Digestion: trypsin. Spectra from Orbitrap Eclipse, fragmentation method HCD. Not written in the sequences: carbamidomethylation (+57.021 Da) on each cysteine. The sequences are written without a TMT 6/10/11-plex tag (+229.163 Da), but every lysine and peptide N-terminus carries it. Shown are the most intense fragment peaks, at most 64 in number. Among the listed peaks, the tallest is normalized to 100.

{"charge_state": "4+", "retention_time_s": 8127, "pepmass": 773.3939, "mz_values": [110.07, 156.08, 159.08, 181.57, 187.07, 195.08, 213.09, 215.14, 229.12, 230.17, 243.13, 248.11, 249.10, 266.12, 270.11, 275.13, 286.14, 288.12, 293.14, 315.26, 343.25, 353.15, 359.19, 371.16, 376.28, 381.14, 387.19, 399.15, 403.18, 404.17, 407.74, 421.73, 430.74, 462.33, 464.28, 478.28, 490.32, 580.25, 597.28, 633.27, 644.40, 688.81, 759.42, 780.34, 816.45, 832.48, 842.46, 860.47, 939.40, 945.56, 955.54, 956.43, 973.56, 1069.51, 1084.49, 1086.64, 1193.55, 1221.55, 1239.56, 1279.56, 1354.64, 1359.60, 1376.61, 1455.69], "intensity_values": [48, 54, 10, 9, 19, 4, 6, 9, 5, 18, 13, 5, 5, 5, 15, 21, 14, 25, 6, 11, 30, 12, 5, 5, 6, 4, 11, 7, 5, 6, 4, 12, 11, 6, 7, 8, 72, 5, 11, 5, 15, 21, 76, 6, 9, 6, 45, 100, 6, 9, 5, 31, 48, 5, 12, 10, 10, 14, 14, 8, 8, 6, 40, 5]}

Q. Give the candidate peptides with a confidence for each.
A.
1) IFPGDTILETGEVIPPMRDFPDQHH 99%

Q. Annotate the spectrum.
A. 156.08 (y1), 293.14 (y2), 633.27 (y5), 780.34 (y6), 1279.56 (y10), 1376.61 (y11), 688.81 (y11(2+)), 343.25 (b1), 490.32 (b2), 644.40 (b4), 759.42 (b5), 860.47 (b6), 973.56 (b7), 1086.64 (b8), 275.13 (y2-18), 403.18 (y3-18), 404.17 (y3-17), 1359.60 (y11-17), 842.46 (b6-18), 955.54 (b7-18), 315.26 (a1), 462.33 (a2), 832.48 (a6), 945.56 (a7), 159.08 (internal TG), 187.07 (internal GE), 213.09 (internal PD), 215.14 (internal TI), 229.12 (internal EV), 243.13 (internal LE), 266.12 (internal QH), 270.11 (internal PGD), 286.14 (internal GEV), 288.12 (internal ETG), 371.16 (internal PGDT), 387.19 (internal GDTI), 597.28 (internal PPMRD), 110.07 (Imm-H), 230.17 (tag ion)

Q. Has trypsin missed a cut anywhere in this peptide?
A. Cleavage did not occur after R18; the total is 1.

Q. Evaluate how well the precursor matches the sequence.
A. The expected m/z is 773.3944, making the error -0.6 ppm.

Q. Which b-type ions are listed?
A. b1, b2, b4, b5, b6, b7 and b8.